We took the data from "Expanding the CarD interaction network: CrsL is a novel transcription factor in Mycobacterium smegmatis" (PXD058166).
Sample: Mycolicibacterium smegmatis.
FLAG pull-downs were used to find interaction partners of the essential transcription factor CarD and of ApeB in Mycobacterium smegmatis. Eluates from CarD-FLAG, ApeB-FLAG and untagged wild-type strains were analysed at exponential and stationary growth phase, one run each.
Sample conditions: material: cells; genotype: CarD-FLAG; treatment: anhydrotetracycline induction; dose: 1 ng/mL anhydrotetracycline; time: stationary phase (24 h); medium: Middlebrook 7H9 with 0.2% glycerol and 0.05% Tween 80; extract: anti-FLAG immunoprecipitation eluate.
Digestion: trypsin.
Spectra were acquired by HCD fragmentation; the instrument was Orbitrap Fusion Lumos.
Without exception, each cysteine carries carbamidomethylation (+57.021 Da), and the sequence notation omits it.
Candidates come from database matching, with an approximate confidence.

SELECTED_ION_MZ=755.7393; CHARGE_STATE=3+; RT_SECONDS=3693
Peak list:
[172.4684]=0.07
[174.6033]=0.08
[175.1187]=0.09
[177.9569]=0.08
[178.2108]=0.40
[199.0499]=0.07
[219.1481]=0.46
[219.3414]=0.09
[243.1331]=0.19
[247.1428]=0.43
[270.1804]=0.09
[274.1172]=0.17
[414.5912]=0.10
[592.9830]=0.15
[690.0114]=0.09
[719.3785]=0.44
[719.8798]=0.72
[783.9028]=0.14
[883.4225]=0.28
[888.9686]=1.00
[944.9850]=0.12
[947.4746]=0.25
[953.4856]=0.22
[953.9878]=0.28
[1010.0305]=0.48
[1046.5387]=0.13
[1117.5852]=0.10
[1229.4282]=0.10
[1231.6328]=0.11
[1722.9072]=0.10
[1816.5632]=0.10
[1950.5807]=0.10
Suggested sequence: FVIEPLEPGFGYTLGNSLRR
Confidence: 0.90
Lower-ranked matches: n/a
Modified residues: none
Mass error: +0.3 ppm
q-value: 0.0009
Source protein: DNA-directed RNA polymerase subunit alpha (rpoA, A0QSL8)
Observed mass: 2264.196 Da
Residues the ladder does not order: F1-V2, P5-L6, P8-R19
Identified fragments:
ion	m/z
y16++	888.9686
y13++ isotope	719.8798
y18++	1010.0305
a2	219.1481
y13++	719.3785
b2	247.1428
y17++ isotope	953.9878
y17++	953.4856
internal-IE	243.1331
y14++	783.9028
y17-NH3++	944.9850
y1	175.1187